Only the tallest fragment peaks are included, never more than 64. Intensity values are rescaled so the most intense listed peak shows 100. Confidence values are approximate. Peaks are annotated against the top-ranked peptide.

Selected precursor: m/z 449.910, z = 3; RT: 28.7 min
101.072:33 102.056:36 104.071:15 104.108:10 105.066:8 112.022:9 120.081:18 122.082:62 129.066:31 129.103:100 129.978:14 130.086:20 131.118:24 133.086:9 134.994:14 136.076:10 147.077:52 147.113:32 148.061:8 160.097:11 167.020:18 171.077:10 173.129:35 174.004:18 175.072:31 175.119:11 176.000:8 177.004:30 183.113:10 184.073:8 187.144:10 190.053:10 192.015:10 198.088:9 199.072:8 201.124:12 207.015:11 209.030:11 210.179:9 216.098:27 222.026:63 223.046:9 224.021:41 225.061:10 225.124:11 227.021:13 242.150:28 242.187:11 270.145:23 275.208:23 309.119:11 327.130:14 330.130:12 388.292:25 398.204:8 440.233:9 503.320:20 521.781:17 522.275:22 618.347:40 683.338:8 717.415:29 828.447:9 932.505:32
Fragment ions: {"147.113": "y1 +K", "275.208": "y2 +K", "388.292": "y3 +L", "503.320": "y4 +D", "618.347": "y5 +D", "717.415": "y6 +V", "932.505": "y8 +SQ", "175.072": "b2 +SS", "129.103": "y1-H2O", "130.086": "y1-NH3", "828.447": "y7-NH3", "521.781": "y9-H2O++", "522.275": "y9-NH3++", "270.145": "b3-H2O", "398.204": "b4-H2O", "147.077": "a2", "330.130": "internal-VDD", "101.072": "immonium Q"}
Call: SSLQSQVDDLKK - 99%
Mods: none | Calculated monoisotopic mass: 1346.7042 Da | Cleavages seen: 8 of 11 | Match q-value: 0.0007 | Measured neutral mass: 1346.708 Da

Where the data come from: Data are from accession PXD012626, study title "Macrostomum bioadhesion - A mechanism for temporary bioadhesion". This sample is of Macrostomum lignano origin. Recorded for this sample: strain: DV1. The enzyme used for digestion was trypsin. Recorded with HCD fragmentation (instrument: Q Exactive).